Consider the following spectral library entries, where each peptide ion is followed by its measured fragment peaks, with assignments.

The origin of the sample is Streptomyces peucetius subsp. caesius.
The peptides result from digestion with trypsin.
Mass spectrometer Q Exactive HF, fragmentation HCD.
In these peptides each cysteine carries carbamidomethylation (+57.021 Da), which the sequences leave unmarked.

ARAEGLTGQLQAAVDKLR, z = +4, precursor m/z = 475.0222
(136.076) 42
(143.118) 22
(169.061) 23
(173.129) 76
(175.119) 50 <y1>
(185.165) 27
(186.087) 52 <GQ internal>
(197.128) 23
(201.124) 17
(211.119) 17 <b2-17>
(213.160) 29
(221.129) 27
(242.151) 28 <QL internal>
(260.149) 78
(263.143) 47
(285.672) 37
(288.203) 25 <y2>
(299.175) 16
(345.225) 17
(353.182) 19
(416.299) 64 <y3>
(428.225) 30 <b4>
(433.727) 17 <b9-18^2+>
(441.761) 30 <y8-18^2+>
(442.256) 34 <y8-17^2+>
(458.310) 38
(485.247) 100 <b5>
(507.313) 22 <y9^2+>
(531.326) 59 <y4>
(570.336) 68 <a6>
(587.353) 28
(598.333) 74 <b6>
(630.397) 48 <y5>
(700.429) 20
(701.432) 70 <y6>
(750.416) 74
(772.468) 94 <y7>
(883.496) 18 <y8-17>
(900.526) 36 <y8>
(1013.619) 22 <y9>
Estimated confidence: firm

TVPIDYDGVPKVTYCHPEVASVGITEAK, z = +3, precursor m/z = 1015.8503
(211.144) 24 <PI internal>
(218.150) 32 <y2>
(226.156) 19 <PK internal>
(227.103) 12 <PE internal>
(326.171) 100 <PID internal>
(329.181) 10 <y3-18>
(448.241) 30 <y4>
(451.148) 9 <DYDG internal>
(461.241) 17
(489.235) 14 <PIDY internal>
(550.216) 11
(600.829) 9 <y12^2+>
(604.261) 45 <PIDYD internal>
(618.348) 31 <y6>
(661.280) 16 <PIDYDG internal>
(732.357) 31
(749.366) 21 <y14^2+>
(760.352) 27
(804.449) 18 <y8>
(823.385) 9
(875.486) 23 <y9>
(881.433) 9 <y16^2+>
(886.425) 30
(943.474) 9
(949.146) 41 <y26^3+>
(974.549) 18 <y10>
(1043.536) 85 <y19^2+>
(1103.597) 10 <y11>
(1121.583) 23 <y21^2+>
(1143.045) 10
(1179.104) 11 <y22^2+>
(1200.647) 88 <y12>
(1260.626) 10 <y23^2+>
(1278.541) 20
(1318.151) 10 <y24^2+>
(1337.711) 14 <y13>
(1423.704) 16
(1645.783) 10
(1761.852) 11 <y16>
(2086.080) 11 <y19>
Estimated confidence: firm

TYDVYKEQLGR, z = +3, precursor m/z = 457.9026
(101.071) 13 <imm(Q)>
(120.081) 14
(129.103) 67
(130.087) 7
(136.065) 6
(136.076) 91 <imm(Y)>
(143.117) 7
(147.113) 13
(157.134) 28
(174.092) 6
(175.119) 27 <y1>
(185.129) 22
(187.108) 41 <DV-28 internal>
(192.101) 10
(193.098) 10
(215.102) 8 <DV internal>
(225.563) 9
(232.140) 7 <y2>
(235.144) 7
(237.124) 100 <a2>
(246.181) 16
(265.118) 5 <b2>
(279.098) 9 <YD internal>
(292.165) 10 <YK internal>
(345.225) 5 <y3>
(365.712) 12 <y6^2+>
(418.230) 7
(447.246) 18 <y7^2+>
(473.283) 12 <y4>
(496.778) 9 <y8^2+>
(547.272) 12
(554.298) 16 <y9^2+>
(554.792) 6
(584.309) 6 <y5-18>
(602.326) 49 <y5>
(618.309) 24
(730.422) 30 <y6>
(731.400) 28
(802.429) 10
(893.484) 32 <y7>
Estimated confidence: firm